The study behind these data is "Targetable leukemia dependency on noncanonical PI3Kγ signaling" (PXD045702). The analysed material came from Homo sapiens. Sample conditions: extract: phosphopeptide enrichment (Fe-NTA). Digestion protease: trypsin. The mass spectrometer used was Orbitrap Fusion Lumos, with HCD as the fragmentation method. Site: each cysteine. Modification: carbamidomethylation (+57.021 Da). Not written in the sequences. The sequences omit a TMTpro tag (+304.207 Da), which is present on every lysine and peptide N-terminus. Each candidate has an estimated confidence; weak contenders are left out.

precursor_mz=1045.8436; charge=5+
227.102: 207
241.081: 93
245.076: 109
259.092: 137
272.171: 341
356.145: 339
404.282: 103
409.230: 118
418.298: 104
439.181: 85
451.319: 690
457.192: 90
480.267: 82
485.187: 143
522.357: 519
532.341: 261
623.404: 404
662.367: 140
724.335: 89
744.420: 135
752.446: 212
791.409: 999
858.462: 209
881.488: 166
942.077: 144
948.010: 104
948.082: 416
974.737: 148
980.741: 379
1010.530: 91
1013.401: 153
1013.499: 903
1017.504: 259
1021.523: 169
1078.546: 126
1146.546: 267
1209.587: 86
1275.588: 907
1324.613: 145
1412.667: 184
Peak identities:
m/z 227.10: internal EP
m/z 241.08: internal EE-H2O
m/z 245.08: internal ED
m/z 259.09: internal EE
m/z 356.15: internal EEP
m/z 404.28: b1
m/z 451.32: y1
m/z 457.19: internal PEET
m/z 485.19: internal EEEP
m/z 522.36: y2
m/z 623.40: y3
m/z 662.37: b3
m/z 752.45: y4
m/z 791.41: b4
m/z 881.49: y5
m/z 1010.53: y6
m/z 1017.50: b6
m/z 1146.55: b7
m/z 1275.59: b8
m/z 1412.67: y10
Peptide: VEEEPEEEPEETAEDTTEDTEQDEDEEMDVGTDEEEETAK
Match confidence: 90%
Formula: C198[13C]14H324N44[15N]4O102S
Calculated mass: 5224.1713 Da
Error: +2.0 ppm
Cleavages seen: 13 of 39
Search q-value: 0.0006
From protein: Endoplasmin (HSP90B1, P14625)
Location: 755-794
Taxon: Homo sapiens
Neutral mass: 5224.182 Da
Residues the ladder does not order: P5-E6, P9-V30, G31-E34